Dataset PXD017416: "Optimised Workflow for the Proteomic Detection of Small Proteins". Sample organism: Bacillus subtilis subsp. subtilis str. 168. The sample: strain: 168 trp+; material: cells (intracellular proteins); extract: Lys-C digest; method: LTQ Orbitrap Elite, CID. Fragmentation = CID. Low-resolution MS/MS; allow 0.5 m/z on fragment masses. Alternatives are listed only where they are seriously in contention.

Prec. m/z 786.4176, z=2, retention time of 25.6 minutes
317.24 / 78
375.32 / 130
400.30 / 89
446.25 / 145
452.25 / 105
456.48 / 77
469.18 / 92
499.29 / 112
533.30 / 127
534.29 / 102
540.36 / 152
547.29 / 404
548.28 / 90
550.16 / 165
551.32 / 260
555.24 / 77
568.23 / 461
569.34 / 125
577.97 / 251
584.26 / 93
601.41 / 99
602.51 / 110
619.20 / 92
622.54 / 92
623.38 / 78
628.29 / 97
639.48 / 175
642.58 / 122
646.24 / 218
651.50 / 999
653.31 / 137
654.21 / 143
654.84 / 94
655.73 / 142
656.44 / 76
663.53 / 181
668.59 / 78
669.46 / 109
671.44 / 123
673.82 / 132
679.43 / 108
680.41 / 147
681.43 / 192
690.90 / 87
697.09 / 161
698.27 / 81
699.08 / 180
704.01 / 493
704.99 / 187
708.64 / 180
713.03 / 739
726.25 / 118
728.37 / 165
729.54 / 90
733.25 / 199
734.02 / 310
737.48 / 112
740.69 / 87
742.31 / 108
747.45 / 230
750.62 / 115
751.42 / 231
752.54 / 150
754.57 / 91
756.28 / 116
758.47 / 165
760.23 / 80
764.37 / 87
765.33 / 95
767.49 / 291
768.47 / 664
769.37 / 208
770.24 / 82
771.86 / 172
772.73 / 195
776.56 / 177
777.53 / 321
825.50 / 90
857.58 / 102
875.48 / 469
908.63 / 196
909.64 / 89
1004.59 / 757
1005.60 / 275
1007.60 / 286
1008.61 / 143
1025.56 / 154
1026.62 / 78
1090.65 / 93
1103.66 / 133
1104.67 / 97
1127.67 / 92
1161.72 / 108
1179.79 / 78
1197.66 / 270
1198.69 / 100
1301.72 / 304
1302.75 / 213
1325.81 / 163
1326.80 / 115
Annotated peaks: y3 +KVE 375.32, y4 +A 446.25, y5 +T 547.29, y6 +V 646.24, y7 +T 747.45, y9 +GA 875.48, y10 +E 1004.59, y11 +V 1103.66, y13 +PT 1301.72, y13++ 651.50, b5 469.18, b6 +V 568.23, b9 +EGA 825.50, b11 +TV 1025.56, b13 +TA 1197.66, b14 +K 1325.81, b15++ +V 713.03, b5-NH3 452.25, b6-NH3 551.32, b7-H2O 679.43, b7-NH3 680.41, b13-H2O 1179.79, a6 540.36, a7 669.46, p-H2O++ 777.53, y5 isotope 548.28, b6 isotope 569.34, y10 isotope 1005.60, b11 isotope 1026.62, y11 isotope 1104.67, b13 isotope 1198.69, y13 isotope 1302.75, b14 isotope 1326.80
Best match: VGNPTVEGATVTAKVE [almost certain]
Modified residues: none
Molecular formula: C67H114N18O25
Calculated monoisotopic mass: 1570.8203 Da
Error: +0.3 ppm
Cleavages seen: 11 of 15
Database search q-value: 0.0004
Species: Bacillus subtilis
Order not fixed by the main ion series: V1-N3, P4-T5, G8-A9